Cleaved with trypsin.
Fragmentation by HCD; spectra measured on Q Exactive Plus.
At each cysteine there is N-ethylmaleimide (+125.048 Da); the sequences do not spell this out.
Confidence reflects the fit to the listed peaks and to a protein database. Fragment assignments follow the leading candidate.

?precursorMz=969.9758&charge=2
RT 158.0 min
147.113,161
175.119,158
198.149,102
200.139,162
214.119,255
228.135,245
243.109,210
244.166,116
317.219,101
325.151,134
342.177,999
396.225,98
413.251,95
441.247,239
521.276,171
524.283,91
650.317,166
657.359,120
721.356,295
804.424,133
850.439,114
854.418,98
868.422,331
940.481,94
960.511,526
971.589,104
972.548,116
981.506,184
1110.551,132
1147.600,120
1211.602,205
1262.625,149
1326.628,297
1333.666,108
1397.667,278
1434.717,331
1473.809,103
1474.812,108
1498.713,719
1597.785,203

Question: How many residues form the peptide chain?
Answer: Its length is 18 residues.

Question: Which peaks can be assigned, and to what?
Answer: 147.113 (y1); 317.219 (y3); 521.276 (y5); 650.317 (y6); 721.356 (y7); 868.422 (y8); 981.506 (y9); 1110.551 (y10); 1211.602 (y11); 1326.628 (y12); 1397.667 (y13); 1498.713 (y14); 1597.785 (y15); 214.119 (b2); 342.177 (b3); 441.247 (b4); 657.359 (y7-CH4SO); 804.424 (y8-CH4SO); 1147.600 (y11-CH4SO); 1262.625 (y12-CH4SO); 1333.666 (y13-CH4SO); 1434.717 (y14-CH4SO); 854.418 (y16-H2O++); 325.151 (b3-NH3); 524.283 (b5-H2O); 413.251 (a4); 200.139 (internal QV-CO); 228.135 (internal QV); 243.109 (internal NQ)

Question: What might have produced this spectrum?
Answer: VNQVTADTELFAEGM(+15.99)LGK
ID confidence: near certain

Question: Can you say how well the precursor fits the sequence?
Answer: theoretical_mz=969.9775; error=-1.8 ppm.

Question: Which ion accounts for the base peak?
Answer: m/z 342.177 is identified as b3, representing the first 3 residues (VNQ), charge 1+.

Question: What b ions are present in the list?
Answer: b2, b3 and b4.